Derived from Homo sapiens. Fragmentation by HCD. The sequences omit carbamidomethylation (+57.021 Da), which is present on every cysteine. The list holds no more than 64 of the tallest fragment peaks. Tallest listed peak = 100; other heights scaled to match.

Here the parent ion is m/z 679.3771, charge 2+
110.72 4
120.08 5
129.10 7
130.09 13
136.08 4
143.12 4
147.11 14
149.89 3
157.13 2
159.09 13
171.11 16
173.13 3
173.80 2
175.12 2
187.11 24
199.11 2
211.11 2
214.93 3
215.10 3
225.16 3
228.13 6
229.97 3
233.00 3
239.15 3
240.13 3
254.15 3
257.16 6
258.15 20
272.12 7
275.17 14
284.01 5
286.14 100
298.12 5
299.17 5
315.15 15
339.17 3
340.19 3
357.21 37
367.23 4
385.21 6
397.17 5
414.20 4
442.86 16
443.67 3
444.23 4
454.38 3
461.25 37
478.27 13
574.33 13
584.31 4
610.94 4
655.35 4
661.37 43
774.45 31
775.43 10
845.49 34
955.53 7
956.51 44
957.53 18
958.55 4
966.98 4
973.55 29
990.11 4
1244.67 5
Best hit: LGDVQALSLWQK
Confidence: near certain
Mods: none; Elemental formula: C62H100N16O18; Calculated monoisotopic mass: 1356.7402 Da; Mass error: -0.4 ppm; Share of listed intensity explained: 78%; Source protein: Probable arginine--tRNA ligase, mitochondrial (RARS2, Q5T160); Position in protein: 232-243; Protein's organism: Homo sapiens; Precursor neutral mass: 1356.740 Da; Order not fixed by the main ion series: none
Fragment matches: y1-H2O at 129.10 | y1-NH3 at 130.09 | a2 at 143.12 | y1 at 147.11 | W immonium at 159.09 | b2 at 171.11 | int DV-CO at 187.11 | int DV at 215.10 | int VQ at 228.13 | y2-H2O at 257.16 | a3 at 258.15 | int GDV at 272.12 | y2 at 275.17 | b3 at 286.14 | int VQA at 299.17 | int WQ at 315.15 | a4 at 357.21 | b4 at 385.21 | int DVQA at 414.20 | y3-NH3 at 444.23 | y3 at 461.25 | y4 at 574.33 | b6 at 584.31 | y5 at 661.37 | y6 at 774.45 | y7 at 845.49 | y8-H2O at 955.53 | y8-NH3 at 956.51 | y8 at 973.55 | y11 at 1244.67